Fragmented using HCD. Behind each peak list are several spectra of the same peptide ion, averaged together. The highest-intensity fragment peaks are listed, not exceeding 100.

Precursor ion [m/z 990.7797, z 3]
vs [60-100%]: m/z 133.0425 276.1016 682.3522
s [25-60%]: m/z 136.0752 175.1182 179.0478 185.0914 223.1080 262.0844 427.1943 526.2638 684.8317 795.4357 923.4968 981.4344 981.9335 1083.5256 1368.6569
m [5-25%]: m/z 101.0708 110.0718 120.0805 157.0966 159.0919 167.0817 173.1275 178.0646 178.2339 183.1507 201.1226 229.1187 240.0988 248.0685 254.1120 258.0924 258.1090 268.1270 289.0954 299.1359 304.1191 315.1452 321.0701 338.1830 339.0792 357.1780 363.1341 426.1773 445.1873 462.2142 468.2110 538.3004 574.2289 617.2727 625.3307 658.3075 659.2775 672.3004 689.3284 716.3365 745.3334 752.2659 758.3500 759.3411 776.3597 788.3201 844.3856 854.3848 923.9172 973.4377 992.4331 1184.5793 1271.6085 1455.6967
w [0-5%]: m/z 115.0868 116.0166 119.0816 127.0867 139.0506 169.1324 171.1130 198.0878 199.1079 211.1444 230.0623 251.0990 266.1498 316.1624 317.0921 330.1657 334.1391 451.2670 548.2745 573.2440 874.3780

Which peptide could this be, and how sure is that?
SYPSNQVYSTDLC(+57.02)SPSTC(+57.02)QLGSSLYR (confidence 99%)

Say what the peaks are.
immonium Q at 101.0708; immonium C(cam) at 133.0425; immonium Y at 136.0752; y1 at 175.1182; a2 at 223.1080; b2 at 251.0990; internal PSN at 299.1359; internal STD at 304.1191; internal TDL at 330.1657; y2 at 338.1830; internal PSNQ at 427.1943; y3 at 451.2670; internal PSNQV at 526.2638; y4 at 538.3004; internal PSTC(+57.02)Q at 574.2289; y5 at 625.3307; b6-H2O at 659.2775; y6 at 682.3522; y12²⁺ at 684.8317; internal PSNQVY at 689.3284; b7-H2O at 758.3500; b7-H2O iso1 at 759.3411; b7 at 776.3597; y7 at 795.4357; y8 at 923.4968; y9 at 1083.5256; y10 at 1184.5793; y11 at 1271.6085; y12 at 1368.6569; y13 at 1455.6967

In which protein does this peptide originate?
Keratin-associated protein 13-1 (KRTAP13-1, Q8IUC0), residues 29 to 54.